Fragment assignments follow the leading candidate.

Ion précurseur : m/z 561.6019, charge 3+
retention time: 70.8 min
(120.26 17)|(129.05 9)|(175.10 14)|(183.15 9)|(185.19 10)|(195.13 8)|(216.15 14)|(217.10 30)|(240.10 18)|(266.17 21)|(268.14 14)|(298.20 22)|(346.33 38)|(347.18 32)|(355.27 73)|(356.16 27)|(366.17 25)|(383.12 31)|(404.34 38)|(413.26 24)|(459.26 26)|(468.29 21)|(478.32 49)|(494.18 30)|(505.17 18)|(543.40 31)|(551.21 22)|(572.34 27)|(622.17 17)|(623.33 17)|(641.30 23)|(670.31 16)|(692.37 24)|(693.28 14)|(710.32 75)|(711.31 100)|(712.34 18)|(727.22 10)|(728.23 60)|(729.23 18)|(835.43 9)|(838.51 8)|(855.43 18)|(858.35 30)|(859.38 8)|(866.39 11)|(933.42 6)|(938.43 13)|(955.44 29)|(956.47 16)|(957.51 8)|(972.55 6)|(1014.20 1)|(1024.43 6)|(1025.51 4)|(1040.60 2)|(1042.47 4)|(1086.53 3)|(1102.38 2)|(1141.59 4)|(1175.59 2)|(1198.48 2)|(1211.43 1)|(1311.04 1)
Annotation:
  355.27 y_4
  366.17 b_3
  404.34 b_7-18^2
  413.26 b_7^2
  468.29 y_5
  478.32 y_9^2
  494.18 b_4
  543.40 b_9^2
  623.33 b_5-18
  641.30 b_5
  710.32 b_6-18
  711.31 y_7
  712.34 y_7 iso1
  728.23 b_6 or y_13^2
  858.35 y_8
  859.38 y_8 iso1
  938.43 y_9-17
  955.44 y_9
  956.47 y_9 iso1
  972.55 b_8
  1024.43 y_10-18
  1025.51 y_10-18 iso1
  1042.47 y_10
  1086.53 b_9
  1198.48 b_10-17
Likeliest peptide: EVHQFSPFNEIHGAA (confident)
Mods: none | Matched intensity: 55% | Bonds covered: 9 of 14 | Protein match: Vitellogenin 2 (vtg2, Q1MTC4) | Position in protein: 240-254 | Taxon: Danio rerio | Measured neutral mass: 1681.784 Da

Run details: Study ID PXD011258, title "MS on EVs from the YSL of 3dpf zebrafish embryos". The origin of the sample is Danio rerio. Experimental condition: material: extracellular vesicles. Digestion protease: trypsin. The spectra come from LTQ Orbitrap, and fragmentation was by HCD. Expect fragment mass errors of up to 0.5 m/z.